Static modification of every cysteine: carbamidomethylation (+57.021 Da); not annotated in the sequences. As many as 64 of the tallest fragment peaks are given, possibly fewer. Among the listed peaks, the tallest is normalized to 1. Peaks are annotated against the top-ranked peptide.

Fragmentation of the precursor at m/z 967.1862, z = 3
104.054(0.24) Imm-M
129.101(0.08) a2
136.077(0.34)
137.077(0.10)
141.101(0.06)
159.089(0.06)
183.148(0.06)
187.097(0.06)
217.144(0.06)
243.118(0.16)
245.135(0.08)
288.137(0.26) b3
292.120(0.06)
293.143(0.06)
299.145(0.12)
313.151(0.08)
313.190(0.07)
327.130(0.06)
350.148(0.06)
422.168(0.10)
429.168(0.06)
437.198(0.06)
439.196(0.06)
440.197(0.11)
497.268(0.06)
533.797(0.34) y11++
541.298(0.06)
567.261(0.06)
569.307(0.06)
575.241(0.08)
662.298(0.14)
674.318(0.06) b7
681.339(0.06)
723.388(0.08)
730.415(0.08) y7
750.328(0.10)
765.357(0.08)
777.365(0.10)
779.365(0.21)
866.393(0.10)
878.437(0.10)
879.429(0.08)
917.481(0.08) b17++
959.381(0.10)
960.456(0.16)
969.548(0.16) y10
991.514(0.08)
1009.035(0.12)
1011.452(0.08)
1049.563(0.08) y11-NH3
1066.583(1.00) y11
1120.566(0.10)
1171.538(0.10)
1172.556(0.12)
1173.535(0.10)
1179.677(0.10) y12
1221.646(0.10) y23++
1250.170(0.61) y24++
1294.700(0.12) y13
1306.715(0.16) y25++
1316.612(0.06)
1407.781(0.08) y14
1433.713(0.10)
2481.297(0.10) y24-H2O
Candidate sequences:
1. GVMLGTDQPVILHMLDIPPAAEALNGVK, good, 90%
Mods: none; Chemical formula: C129H215N33O38S2; Precursor mass error: +0.7 ppm; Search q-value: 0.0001; From protein: Malate dehydrogenase (CEY00_Acc04163, A0A2R6RUT0); Taxon: Actinidia chinensis; Measured neutral mass: 2898.537 Da; Order not fixed by the main ion series: G1-M3, T6-D7, Q8-M14, P19-A21, E22-K28

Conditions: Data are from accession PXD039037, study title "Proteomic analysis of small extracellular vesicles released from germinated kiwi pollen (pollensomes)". The analysed material came from Actinidia chinensis. Protease used: trypsin. Instrument for these spectra: TripleTOF 6600.